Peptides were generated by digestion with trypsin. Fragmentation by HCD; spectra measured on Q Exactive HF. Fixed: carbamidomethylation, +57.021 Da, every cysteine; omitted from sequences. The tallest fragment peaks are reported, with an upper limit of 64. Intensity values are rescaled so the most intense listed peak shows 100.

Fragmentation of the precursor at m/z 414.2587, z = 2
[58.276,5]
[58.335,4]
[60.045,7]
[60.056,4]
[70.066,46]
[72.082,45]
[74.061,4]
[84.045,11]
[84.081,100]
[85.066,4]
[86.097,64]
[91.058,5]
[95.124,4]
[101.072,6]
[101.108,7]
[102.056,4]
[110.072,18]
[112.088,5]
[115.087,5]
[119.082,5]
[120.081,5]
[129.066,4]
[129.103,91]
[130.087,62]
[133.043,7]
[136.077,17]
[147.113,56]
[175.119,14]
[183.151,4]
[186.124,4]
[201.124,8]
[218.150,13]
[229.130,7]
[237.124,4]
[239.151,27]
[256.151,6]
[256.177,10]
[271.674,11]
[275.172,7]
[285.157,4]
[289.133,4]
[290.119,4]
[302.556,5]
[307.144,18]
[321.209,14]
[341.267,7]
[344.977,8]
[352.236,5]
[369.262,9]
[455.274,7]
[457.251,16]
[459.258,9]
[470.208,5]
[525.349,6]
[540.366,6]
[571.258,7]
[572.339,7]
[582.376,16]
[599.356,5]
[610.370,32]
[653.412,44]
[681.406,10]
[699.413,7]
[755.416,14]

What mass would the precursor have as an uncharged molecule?
Result 826.503 Da; calc: (m/z − 1.00728) × 2.

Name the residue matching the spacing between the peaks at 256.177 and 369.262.
The gap equals 113.085 and corresponds to leucine or isoleucine (L/I), which has a residue mass of 113.084.

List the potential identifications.
VRLPSGAK
Match confidence: 98%
Runners-up: nothing close

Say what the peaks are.
imm(S)	60.045
imm(P)	70.066
imm(V)	72.082
imm(K-NH3)	84.081
imm(L/I)	86.097
internal GA-CO	101.072
imm(K)	101.108
imm(R-NH3)	112.088
internal GA	129.066
y(1)-H2O	129.103
y(1)-NH3	130.087
y(1)	147.113
y(2)-NH3	201.124
y(2)	218.150
b(2)-NH3	239.151
b(2)	256.177
y(3)	275.172
a(3)	341.267
b(3)-NH3	352.236
b(3)	369.262
y(5)	459.258
y(6)	572.339
a(6)	582.376
b(6)	610.370
a(7)	653.412
b(7)	681.406

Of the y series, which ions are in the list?
y1, y2, y3, y5 and y6.

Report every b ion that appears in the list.
b2, b3, b6 and b7.

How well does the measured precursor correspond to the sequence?
+0.4 ppm, based on a calculated m/z of 414.2585.